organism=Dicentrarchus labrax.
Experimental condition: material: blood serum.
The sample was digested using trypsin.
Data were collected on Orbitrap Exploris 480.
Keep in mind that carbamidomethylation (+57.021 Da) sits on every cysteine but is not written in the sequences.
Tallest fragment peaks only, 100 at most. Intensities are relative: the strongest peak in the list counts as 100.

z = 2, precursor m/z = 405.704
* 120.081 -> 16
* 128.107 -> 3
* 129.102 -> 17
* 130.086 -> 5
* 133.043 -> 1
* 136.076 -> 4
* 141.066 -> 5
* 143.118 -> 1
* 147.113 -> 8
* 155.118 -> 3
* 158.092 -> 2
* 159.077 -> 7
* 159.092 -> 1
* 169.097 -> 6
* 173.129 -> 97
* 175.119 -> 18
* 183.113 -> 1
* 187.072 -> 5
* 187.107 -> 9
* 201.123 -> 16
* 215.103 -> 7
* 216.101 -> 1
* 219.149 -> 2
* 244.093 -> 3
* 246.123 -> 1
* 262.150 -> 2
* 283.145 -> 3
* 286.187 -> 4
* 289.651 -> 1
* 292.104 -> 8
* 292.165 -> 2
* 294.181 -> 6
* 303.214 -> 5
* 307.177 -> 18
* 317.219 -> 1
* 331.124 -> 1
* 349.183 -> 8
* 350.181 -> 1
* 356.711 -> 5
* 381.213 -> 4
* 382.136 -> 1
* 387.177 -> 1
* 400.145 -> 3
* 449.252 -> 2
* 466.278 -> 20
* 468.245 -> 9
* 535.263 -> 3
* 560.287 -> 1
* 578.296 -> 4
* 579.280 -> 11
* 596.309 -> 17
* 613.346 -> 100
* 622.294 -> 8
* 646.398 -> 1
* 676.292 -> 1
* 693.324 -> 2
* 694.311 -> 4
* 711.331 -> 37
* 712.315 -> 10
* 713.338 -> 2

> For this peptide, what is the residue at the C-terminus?
Lysine (K)

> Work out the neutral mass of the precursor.
809.393 Da, the result of (m/z minus 1.00728) times 2.

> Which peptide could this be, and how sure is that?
{"VDQSSFK": "99%"}

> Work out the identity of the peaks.
120.081 -> Imm-F, 129.102 -> y1-18, 130.086 -> y1-17, 147.113 -> y1, 187.107 -> a2, 215.103 -> b2, 289.651 -> y5-18(2+), 294.181 -> y2, 331.124 -> internal DQS, 381.213 -> y3, 468.245 -> y4, 578.296 -> y5-18, 579.280 -> y5-17, 596.309 -> y5, 693.324 -> y6-18, 694.311 -> y6-17, 711.331 -> y6